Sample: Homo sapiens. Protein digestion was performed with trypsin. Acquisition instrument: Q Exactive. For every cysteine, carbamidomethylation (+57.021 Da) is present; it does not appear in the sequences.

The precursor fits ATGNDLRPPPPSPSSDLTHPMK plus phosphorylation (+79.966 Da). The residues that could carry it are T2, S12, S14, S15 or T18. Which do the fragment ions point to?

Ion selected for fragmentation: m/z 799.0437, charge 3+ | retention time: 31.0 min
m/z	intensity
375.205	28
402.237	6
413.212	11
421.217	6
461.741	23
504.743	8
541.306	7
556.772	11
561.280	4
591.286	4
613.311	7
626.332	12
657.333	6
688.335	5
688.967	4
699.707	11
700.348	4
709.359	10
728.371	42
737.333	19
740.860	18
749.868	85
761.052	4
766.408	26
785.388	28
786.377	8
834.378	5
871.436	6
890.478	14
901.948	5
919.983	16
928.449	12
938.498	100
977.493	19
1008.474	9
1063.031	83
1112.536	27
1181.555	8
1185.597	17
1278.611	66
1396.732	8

The modification lies on S12, hence ATGNDLRPPPPS[+79.9663]PSSDLTHPMK. The evidence from y10(2+) at 556.772 and y10 at 1112.536 fits S12 and not S14. The ion evidence from y10(2+) at 556.772, y8 at 928.449 and y10 at 1112.536 matches a modified S12 and not a modification on S15. The ions y10(2+) at 556.772, y8 at 928.449 and y10 at 1112.536 fit S12 and not T18.

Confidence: 99%
Ion assignments: 375.205 y3 | 413.212 b8(2+) | 421.217 y7(2+) | 461.741 b9(2+) | 556.772 y10(2+) | 591.286 y11-H3PO4(2+) | 613.311 y5 | 688.335 y13-H3PO4(2+) | 709.359 y6-NH3 | 728.371 b7 | 737.333 y13(2+) | 785.388 y15-H3PO4(2+) | 786.377 b16-H3PO4(2+) | 834.378 y15(2+) | 919.983 y17-H3PO4(2+) | 928.449 y8 | 977.493 y18-H3PO4(2+) | 1063.031 y20-H3PO4(2+) | 1112.536 y10 | 1181.555 y11-H3PO4 | 1185.597 b12-H3PO4 | 1278.611 y12-H3PO4